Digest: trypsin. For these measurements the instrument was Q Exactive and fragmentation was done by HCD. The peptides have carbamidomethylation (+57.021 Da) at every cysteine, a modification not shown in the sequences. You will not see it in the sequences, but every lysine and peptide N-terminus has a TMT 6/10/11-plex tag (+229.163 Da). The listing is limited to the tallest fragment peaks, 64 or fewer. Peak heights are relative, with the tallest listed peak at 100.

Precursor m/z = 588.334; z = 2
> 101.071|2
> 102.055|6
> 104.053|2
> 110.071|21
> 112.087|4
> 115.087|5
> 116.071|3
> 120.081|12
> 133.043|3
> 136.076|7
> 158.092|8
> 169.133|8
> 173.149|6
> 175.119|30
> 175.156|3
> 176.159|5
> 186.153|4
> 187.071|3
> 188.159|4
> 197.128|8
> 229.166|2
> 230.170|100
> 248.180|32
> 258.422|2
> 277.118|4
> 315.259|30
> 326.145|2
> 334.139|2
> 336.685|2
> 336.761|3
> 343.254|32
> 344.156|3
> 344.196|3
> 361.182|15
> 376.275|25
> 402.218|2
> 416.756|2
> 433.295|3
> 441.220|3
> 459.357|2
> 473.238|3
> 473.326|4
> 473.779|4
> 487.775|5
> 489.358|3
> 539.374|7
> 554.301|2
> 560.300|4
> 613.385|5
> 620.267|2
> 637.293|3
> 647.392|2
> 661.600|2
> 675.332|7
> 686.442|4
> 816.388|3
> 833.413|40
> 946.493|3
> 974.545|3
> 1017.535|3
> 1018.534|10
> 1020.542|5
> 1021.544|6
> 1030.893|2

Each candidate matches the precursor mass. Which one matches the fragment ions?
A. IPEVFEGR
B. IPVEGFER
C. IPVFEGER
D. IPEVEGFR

C

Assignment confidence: near certain, 98%
Assigned peaks: y_1+ = 175.12, y_3+ = 361.18, y_5+ = 637.29, y_7+ = 833.41, b_1+ = 343.25, b_3+ = 539.37, b_4+ = 686.44, y_1-NH3+ = 158.09, y_3-NH3+ = 344.16, y_5-NH3+ = 620.27, y_7-NH3+ = 816.39, a_1+ = 315.26, internal-FEG = 334.14, internal-PVF = 344.20, internal-PVFE = 473.24, E immonium = 102.06, R-NH3 immonium = 112.09, F immonium = 120.08, cleaved tag = 230.17